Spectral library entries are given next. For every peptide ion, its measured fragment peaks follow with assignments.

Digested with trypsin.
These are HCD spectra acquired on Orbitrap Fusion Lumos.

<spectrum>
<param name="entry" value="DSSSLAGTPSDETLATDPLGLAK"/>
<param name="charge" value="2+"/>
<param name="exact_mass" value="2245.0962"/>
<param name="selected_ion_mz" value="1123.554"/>
<mzs>159.092 178.259 178.269 200.314 203.066 341.108 359.118 472.202 490.214 598.391 683.298 701.309 713.424 719.325 726.367 814.466 834.423 882.461 885.503 930.397 983.494 998.588 1061.931 1070.536 1099.629 1199.578 1228.674 1293.655 1298.642 1310.637 1397.724 1430.737 1434.156 1527.786 1561.768 1572.781 1628.820 1685.851 1689.818 1756.896</mzs>
<intensities>7 37 37 6 7 10 11 13 9 86 7 13 11 6 9 19 6 6 19 10 6 11 7 8 10 13 7 6 16 7 10 7 6 100 7 6 7 26 7 11</intensities>
<label>"" "" "" "" "b2" "" "b4-H2O" "b5-H2O" "b5" "y6" "" "b8-H2O" "y7" "b8" "" "y8" "y17-H2O(2+)" "" "y9" "" "" "y10" "" "" "y11" "" "y12" "" "" "" "" "y14" "" "y15" "" "" "" "y17" "" "y18"</label>
</spectrum>
Assignment confidence: 99%